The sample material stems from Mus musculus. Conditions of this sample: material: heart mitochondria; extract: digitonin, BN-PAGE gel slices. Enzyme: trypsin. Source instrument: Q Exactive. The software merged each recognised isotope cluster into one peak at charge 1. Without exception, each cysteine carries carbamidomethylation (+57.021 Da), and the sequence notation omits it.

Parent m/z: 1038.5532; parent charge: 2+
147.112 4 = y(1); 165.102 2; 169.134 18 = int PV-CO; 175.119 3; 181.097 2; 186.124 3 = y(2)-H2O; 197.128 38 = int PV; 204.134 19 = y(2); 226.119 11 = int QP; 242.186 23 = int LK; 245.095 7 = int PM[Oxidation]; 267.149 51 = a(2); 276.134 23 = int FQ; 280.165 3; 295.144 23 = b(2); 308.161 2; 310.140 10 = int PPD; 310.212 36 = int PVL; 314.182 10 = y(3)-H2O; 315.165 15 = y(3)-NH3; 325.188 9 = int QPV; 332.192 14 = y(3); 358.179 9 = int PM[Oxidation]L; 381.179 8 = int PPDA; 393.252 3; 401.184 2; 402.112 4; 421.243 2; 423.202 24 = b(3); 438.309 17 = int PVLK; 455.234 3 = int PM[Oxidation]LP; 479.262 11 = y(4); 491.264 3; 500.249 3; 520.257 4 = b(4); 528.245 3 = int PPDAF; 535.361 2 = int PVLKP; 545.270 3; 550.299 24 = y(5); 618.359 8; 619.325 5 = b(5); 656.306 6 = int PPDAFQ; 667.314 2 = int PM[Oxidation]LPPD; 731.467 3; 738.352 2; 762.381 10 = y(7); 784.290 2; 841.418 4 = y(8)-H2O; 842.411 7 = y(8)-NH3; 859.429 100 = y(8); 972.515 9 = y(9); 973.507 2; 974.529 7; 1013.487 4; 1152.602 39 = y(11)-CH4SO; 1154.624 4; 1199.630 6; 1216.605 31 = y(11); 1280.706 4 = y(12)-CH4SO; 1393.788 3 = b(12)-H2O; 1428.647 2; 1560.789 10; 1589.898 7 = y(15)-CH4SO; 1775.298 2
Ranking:
1. FFQPVLKPM[Oxidation]LPPDAFQGK (prob. 0.99)
Formula: C100H150N22O24S | Monoisotopic mass: 2075.0914 Da | Precursor mass error: +0.2 ppm | Intensity explained: 88% | Cleavages seen: 13 of 17 | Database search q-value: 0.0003 | Protein match: 2,4-dienoyl-CoA reductase [(3E)-enoyl-CoA-producing], mitochondrial (Decr1, Q9CQ62) | Organism: Mus musculus | Neutral mass: 2075.092 Da | Residues the ladder does not order: L6-K7, P8-M9, P12-D13